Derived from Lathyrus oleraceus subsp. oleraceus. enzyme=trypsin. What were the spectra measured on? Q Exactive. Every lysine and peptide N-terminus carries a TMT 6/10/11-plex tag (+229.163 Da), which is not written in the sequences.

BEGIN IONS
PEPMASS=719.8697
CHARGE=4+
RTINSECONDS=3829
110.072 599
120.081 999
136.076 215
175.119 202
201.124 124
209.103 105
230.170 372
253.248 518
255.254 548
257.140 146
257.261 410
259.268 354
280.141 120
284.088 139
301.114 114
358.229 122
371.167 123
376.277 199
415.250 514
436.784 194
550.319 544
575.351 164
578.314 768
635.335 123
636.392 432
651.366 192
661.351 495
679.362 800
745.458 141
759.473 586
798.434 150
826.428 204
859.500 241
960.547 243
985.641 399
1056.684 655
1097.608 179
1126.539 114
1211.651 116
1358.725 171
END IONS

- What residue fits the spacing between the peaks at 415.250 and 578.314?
  Gap of 163.064 observed, consistent with residue mass 163.063 for tyrosine (Y).

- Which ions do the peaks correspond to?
  175.119 (y1); 575.351 (y5); 745.458 (y7); 859.500 (y8); 960.547 (y9); 1097.608 (y10); 1211.651 (y11); 1358.725 (y12); 358.229 (b2); 415.250 (b3); 578.314 (b4); 679.362 (b5); 826.428 (b6); 1126.539 (b9); 661.351 (b5-18); 550.319 (a4); 651.366 (a5); 798.434 (a6); 201.124 (LS internal); 209.103 (AH internal); 280.141 (AAH internal); 301.114 (GQD internal); 110.072 (imm. H); 120.081 (imm. F); 136.076 (imm. Y); 230.170 (tag ion)

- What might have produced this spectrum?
  GAGYTFGQDIAAHFNHTNGLSLISR (secure)

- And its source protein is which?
  Serine/threonine-protein phosphatase (KIW84_023429, A0A9D4YCY2, Pisum sativum), residues 212 to 236.